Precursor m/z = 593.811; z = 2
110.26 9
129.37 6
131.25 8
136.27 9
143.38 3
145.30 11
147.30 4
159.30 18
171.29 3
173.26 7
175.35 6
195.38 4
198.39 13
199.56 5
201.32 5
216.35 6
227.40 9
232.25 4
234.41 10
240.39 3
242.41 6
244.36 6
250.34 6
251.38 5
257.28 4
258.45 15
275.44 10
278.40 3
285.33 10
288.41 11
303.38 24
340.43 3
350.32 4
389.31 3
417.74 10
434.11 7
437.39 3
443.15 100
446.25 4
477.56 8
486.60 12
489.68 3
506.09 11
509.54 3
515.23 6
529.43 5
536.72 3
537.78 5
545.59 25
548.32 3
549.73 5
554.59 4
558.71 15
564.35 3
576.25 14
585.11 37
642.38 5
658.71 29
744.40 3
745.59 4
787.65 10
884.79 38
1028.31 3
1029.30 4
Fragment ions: 175.35 = y1, 288.41 = y2, 545.59 = y4, 658.71 = y5, 787.65 = y6, 884.79 = y7, 443.15 = y7++, 486.60 = y8++, 558.71 = y10++, 159.30 = b2, 216.35 = b3, 303.38 = b4, 529.43 = b6, 477.56 = y8-H2O++, 506.09 = y9-H2O++, 198.39 = b3-H2O, 285.33 = b4-H2O, 131.25 = a2, 275.44 = a4, 585.11 = p-H2O++
Possible peptides:
* ASGSPEIQELR, probability 0.99
PTMs: none; Molecular formula: C49H83N15O19; Theoretical neutral mass: 1185.5990 Da; Bonds covered: 9 of 10; Source protein: MAGUK p55 subfamily member 4 (Mpp4, Q6P7F1); Position in protein: 100-110; Measured neutral mass: 1185.607 Da; Residues the ladder does not order: Q8-E9

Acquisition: Species listed for the study: Homo sapiens and Mus musculus. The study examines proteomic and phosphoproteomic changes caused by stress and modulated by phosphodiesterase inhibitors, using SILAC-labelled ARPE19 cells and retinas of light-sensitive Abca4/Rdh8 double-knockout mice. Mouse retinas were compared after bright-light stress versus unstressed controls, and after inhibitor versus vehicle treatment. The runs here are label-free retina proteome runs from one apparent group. Sample details: genotype: Abca4-/-Rdh8-/- double knockout; material: retina. Protease: trypsin. Setup: Orbitrap Fusion Lumos, HCD. Fragment masses are of low resolution, good to about 0.5 m/z.